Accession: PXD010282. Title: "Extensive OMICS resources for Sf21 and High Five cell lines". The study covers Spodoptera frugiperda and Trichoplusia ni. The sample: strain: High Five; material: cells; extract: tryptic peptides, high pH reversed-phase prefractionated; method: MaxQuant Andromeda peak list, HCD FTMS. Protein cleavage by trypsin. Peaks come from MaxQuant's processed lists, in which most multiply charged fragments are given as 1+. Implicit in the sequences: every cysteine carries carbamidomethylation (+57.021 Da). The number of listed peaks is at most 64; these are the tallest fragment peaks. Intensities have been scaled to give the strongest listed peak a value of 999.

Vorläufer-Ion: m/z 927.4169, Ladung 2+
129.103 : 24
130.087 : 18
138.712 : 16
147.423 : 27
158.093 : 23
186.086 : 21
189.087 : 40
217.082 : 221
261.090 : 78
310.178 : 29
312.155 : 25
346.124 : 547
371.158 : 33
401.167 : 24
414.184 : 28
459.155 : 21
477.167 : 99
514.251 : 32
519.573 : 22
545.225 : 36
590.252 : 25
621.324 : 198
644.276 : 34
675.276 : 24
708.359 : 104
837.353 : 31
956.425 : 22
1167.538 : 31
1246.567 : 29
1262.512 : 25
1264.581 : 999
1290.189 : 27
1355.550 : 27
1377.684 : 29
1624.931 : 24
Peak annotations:
310.18,y2
621.32,y5
708.36,y6
1167.54,y10
1264.58,y11
1377.68,y12
217.08,b2
346.12,b3
477.17,b4
590.25,b5
129.10,y1-H2O
130.09,y1-NH3
1246.57,y11-H2O
459.16,b4-H2O
189.09,a2
261.09,internal-EM
312.16,internal-PDV
371.16,internal-PGES
Leading candidate: SEEMLPGESWSPDVYK 99%
Formula: C82H120N18O29S
Precursor error: +0.2 ppm
Bonds covered: 8 of 15
Observed mass: 1852.819 Da